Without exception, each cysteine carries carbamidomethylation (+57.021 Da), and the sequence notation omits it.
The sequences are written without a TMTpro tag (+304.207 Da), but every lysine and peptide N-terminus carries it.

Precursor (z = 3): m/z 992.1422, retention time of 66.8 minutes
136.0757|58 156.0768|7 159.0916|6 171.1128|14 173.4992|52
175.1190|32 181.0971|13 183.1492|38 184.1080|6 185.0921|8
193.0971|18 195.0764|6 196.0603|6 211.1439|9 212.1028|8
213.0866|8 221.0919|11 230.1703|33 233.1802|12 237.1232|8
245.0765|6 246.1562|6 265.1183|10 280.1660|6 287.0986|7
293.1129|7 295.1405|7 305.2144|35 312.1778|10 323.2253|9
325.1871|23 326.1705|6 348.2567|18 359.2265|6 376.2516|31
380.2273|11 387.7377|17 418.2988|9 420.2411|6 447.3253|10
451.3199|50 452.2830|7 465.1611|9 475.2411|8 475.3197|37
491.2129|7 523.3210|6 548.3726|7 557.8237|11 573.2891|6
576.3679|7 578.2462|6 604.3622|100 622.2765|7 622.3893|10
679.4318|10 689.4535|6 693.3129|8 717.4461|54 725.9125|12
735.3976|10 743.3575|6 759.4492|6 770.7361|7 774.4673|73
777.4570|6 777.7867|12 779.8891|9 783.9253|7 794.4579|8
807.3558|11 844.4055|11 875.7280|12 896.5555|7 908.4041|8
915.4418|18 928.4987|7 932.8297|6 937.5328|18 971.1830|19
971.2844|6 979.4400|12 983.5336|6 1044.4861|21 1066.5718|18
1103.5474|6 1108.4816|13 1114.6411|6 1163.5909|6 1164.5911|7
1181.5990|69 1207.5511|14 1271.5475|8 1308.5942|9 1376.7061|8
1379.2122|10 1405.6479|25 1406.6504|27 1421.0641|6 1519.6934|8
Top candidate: AVEIGYEDPINPTYEATNAM(+15.99)YHR
Probability: 99%
Alternatives: none
PTMs: oxidation on M20
Calculated monoisotopic mass: 2973.4139 Da
Intensity explained: 66%
Bond coverage: 18 of 22
From protein: Proline dehydrogenase (Prodh, F1MAR6)
Order not fixed by the main ion series: P9-T13
Matched peaks: {"136.0757": "Y immonium", "171.1128": "internal IG", "175.1190": "y1", "183.1492": "internal PI-CO", "184.1080": "internal NP-CO", "185.0921": "internal DP-CO", "193.0971": "internal GY-CO", "211.1439": "internal PI", "212.1028": "internal NP", "213.0866": "internal DP", "221.0919": "internal GY", "237.1232": "internal TY-CO", "245.0765": "internal ED", "265.1183": "internal TY", "293.1129": "internal YE", "305.2144": "whole tag", "312.1778": "y2", "325.1871": "internal PIN", "326.1705": "internal DPI", "348.2567": "a1", "376.2516": "b1", "447.3253": "a2", "465.1611": "internal GYED", "475.2411": "y3", "475.3197": "b2", "491.2129": "internal PTYE", "576.3679": "a3", "604.3622": "b3", "622.2765": "y4", "689.4535": "a4", "693.3129": "y5", "717.4461": "b4", "743.3575": "y6-CH4SO", "774.4673": "b5", "807.3558": "y6", "844.4055": "y7-CH4SO", "908.4041": "y7", "915.4418": "y8-CH4SO", "937.5328": "b6", "979.4400": "y8", "1044.4861": "y9-CH4SO", "1066.5718": "b7", "1108.4816": "y9", "1163.5909": "b8-H2O", "1164.5911": "b8-H2O 13C", "1181.5990": "b8", "1207.5511": "y10-CH4SO", "1271.5475": "y10", "1308.5942": "y11-CH4SO", "1405.6479": "y12-CH4SO", "1406.6504": "y12-CH4SO 13C", "1519.6934": "y13-CH4SO"}

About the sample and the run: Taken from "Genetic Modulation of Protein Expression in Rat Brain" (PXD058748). Sample: Rattus norvegicus. Conditions of this sample: material: whole brain. Enzyme used for proteolysis: trypsin. For these measurements the instrument was Orbitrap Fusion and fragmentation was done by HCD.